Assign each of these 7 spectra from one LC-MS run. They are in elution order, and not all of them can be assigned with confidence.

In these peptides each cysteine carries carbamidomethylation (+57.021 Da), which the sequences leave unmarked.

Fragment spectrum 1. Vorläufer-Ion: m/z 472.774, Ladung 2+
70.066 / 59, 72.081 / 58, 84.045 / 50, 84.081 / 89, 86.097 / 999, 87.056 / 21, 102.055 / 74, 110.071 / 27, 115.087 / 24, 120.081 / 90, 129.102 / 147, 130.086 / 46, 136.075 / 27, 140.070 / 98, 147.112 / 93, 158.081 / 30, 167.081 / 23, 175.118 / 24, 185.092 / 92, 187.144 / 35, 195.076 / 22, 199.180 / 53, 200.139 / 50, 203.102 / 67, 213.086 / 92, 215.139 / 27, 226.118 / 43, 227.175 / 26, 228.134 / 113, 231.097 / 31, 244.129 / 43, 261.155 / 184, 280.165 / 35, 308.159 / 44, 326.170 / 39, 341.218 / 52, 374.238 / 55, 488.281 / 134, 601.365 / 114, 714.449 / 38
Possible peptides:
#1 ETLLNINK	0.98
Peaks accounted for: {"84.05": "immonium E-H2O", "84.08": "immonium K-NH3", "86.10": "immonium L/I", "87.06": "immonium N", "102.06": "a1", "129.10": "y1-H2O", "130.09": "y1-NH3", "147.11": "y1", "187.14": "int(TL-CO)", "199.18": "int(LL-CO)", "200.14": "int(LN-CO)", "203.10": "a2", "213.09": "b2-H2O", "215.14": "int(TL)", "227.18": "int(LL)", "228.13": "int(LN)", "231.10": "b2", "244.13": "y2-NH3", "261.16": "y2", "326.17": "b3-H2O", "341.22": "int(LLN)", "374.24": "y3", "488.28": "y4", "601.37": "y5", "714.45": "y6"}

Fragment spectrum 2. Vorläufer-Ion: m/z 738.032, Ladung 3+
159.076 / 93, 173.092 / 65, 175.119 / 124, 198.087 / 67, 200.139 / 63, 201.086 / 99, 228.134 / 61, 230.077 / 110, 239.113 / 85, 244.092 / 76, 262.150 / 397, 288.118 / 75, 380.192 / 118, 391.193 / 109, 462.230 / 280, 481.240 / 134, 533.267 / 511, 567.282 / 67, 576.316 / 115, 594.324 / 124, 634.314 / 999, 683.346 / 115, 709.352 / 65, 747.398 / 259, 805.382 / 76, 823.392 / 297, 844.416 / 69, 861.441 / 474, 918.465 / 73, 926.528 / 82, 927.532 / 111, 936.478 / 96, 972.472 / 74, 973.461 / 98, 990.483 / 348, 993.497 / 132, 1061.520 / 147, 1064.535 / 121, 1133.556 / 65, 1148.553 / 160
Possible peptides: unidentified
Seems to contain ions of: LEHTINNLGASAENLTAAESR, charge 3, m/z 737.70; its peaks: y1 175.12, y2 262.15, b3 380.19, y3 391.19, y4 462.23, b4 481.24, y5 533.27, b5 594.32, y6 634.31, y7 747.40, y8 861.44, y9 990.48, y10 1061.52, y11 1148.55

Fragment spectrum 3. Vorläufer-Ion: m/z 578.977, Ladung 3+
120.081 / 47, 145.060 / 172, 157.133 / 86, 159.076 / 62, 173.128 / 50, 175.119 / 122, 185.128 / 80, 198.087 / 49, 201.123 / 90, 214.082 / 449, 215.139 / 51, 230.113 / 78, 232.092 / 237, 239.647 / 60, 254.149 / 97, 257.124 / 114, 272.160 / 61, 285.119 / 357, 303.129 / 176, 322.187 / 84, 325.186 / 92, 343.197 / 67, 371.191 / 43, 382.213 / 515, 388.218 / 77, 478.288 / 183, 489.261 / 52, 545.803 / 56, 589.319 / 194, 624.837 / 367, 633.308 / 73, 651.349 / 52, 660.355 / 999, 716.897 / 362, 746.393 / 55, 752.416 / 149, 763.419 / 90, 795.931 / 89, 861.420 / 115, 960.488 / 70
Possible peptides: no confident match

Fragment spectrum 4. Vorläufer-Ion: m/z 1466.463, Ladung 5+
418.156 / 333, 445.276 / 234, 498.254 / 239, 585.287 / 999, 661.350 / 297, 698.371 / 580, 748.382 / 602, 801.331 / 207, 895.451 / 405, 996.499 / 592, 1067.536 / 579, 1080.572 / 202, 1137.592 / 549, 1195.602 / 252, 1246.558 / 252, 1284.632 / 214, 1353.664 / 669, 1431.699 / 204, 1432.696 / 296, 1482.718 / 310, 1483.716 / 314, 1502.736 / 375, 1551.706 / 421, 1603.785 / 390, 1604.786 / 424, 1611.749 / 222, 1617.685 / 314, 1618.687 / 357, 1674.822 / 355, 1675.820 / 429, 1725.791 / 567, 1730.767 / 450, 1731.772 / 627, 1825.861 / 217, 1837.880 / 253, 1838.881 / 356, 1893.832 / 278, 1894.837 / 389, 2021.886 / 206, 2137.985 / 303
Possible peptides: none found

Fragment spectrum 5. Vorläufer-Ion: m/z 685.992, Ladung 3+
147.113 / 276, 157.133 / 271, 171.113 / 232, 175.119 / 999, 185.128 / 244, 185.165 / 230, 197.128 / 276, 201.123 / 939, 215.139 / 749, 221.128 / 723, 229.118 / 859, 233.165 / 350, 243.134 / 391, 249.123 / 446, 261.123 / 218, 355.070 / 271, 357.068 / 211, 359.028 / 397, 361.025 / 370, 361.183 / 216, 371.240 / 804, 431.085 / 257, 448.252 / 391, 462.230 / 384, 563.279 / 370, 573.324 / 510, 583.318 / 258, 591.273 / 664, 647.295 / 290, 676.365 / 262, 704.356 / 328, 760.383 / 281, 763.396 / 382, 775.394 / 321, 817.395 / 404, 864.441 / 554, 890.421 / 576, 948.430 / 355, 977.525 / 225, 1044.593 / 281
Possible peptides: no peptide assigned

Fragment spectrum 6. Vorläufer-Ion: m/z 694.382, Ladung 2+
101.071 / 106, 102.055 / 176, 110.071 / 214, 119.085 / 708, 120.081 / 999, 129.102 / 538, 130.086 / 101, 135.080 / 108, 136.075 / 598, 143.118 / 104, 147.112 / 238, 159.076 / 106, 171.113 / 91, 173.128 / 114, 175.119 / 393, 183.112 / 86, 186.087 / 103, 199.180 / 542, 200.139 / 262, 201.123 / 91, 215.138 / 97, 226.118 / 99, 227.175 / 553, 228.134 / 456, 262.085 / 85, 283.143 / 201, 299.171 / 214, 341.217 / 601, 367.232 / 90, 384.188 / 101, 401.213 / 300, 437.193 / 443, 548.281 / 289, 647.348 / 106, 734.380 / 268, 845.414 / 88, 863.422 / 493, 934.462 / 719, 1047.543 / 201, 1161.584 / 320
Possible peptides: none found

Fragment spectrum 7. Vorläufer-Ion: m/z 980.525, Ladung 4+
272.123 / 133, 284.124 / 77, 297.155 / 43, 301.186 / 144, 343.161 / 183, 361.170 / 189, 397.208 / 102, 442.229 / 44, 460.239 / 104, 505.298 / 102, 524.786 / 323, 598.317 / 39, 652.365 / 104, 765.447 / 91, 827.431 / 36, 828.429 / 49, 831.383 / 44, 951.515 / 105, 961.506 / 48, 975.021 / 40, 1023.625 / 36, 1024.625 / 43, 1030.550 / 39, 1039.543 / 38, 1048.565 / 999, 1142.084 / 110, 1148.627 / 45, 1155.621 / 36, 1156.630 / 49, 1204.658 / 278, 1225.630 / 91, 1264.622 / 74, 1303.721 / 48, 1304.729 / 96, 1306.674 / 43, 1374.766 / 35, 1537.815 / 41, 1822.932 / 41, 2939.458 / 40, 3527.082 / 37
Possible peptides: unassigned

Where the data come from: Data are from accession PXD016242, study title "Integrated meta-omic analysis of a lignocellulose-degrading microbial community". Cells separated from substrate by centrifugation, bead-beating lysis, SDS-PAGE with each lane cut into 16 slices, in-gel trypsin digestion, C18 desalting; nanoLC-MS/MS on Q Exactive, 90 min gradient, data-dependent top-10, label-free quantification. Sample details: organism: SEM1b microbial consortium (Ruminiclostridium thermocellum, Coprothermobacter proteolyticus, Methanothermobacter thermautotrophicus and others); material: cells from culture; medium: spruce cellulose medium; time: 18 h. Enzyme: trypsin. Which instrument and fragmentation? Q Exactive and HCD.